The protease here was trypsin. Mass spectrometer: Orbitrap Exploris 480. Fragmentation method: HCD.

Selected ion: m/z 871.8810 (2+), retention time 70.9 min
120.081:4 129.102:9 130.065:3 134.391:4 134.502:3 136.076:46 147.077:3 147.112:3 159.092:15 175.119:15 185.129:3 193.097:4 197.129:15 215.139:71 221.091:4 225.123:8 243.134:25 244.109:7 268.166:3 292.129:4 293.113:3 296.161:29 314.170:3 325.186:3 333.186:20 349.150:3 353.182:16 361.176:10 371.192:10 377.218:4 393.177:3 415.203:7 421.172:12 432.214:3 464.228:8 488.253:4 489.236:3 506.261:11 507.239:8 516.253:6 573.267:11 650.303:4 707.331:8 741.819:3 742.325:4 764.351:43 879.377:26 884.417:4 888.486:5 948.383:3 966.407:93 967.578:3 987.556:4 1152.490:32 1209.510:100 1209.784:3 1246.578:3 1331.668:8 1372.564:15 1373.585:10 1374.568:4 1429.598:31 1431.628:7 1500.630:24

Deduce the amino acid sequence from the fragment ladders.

The precursor has m/z 871.8810 and charge 2+, which gives a neutral mass of 1741.747 Da.

In the y series, reading runs from the C-terminus and begins at water plus a proton (19.018):
y1 175.119: +156.101 = R
y3 333.186: +158.067 = a mass that would fit A + S, or G + T
y4 464.228: +131.042 = M
y5 650.303: +186.075 = W
y6 707.331: +57.028 = G
y7 764.351: +57.020 = G
y8 879.377: +115.026 = D
y9 966.407: +87.030 = S
y10 1152.490: +186.083 = W
y11 1209.510: +57.020 = G
y12 1372.564: +163.054 = Y
y13 1429.598: +57.034 = G
y14 1500.630: +71.032 = A
What is left from the last y ion to MH+: 242.12 = a mass that would fit E + L/I, or K + N

Series: b; read from: N-terminus; start: a proton (1.007):
b2 243.134: +242.127 = a mass that would fit E + L/I, or K + N
b3 314.170: +71.036 = A
b4 371.192: +57.022 = G

The steps fix [242.127]AGYGWSDGGWM[158.067]R, where a mass stands for residues that they leave open.

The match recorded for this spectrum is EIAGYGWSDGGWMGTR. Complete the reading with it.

242.127 = EI (calculated 242.127)
158.067 = GT (calculated 158.069)
The whole peptide comes to 1741.752 Da, against 1741.747 measured.

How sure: 0.99
Peak identities:
136.076: imm Y
159.092: imm W
175.119: y(1)
185.129: int IA
193.097: int GY-CO
215.139: a(2)
221.091: int GY
225.123: b(2)-H2O
243.134: b(2)
244.109: int GW
292.129: int AGY
296.161: b(3)-H2O
314.170: b(3)
333.186: y(3)
349.150: int AGYG
353.182: b(4)-H2O
371.192: b(4)
464.228: y(4)
573.267: b(6)-H2O
650.303: y(5)
707.331: y(6)
741.819: y(14)-H2O^2
742.325: y(14)-H2O^2 M+1
764.351: y(7)
879.377: y(8)
966.407: y(9)
1152.490: y(10)
1209.510: y(11)
1372.564: y(12)
1429.598: y(13)
1500.630: y(14)